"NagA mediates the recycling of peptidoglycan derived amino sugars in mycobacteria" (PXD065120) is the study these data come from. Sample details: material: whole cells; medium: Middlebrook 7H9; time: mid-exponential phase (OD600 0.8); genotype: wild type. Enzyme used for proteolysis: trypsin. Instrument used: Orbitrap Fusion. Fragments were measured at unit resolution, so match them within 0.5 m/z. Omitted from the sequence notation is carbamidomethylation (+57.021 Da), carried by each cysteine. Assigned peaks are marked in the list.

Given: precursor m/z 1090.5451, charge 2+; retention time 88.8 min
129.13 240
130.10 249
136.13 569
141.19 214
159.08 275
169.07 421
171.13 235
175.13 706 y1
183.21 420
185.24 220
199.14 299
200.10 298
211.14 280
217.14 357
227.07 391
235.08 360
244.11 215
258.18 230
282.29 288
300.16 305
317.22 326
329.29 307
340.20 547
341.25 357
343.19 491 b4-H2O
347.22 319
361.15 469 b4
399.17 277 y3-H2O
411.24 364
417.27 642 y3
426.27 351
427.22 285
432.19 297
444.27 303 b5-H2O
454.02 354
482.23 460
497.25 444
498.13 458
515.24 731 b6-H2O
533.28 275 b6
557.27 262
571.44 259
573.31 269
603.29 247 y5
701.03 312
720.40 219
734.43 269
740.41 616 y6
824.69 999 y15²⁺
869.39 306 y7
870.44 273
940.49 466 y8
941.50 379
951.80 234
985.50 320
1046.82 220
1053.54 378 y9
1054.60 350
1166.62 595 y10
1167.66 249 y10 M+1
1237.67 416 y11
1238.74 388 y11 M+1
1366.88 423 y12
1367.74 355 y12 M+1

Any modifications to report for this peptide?
No, nothing to report.

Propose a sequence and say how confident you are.
  SGTDTAPAIEALLAEHADLER - 99%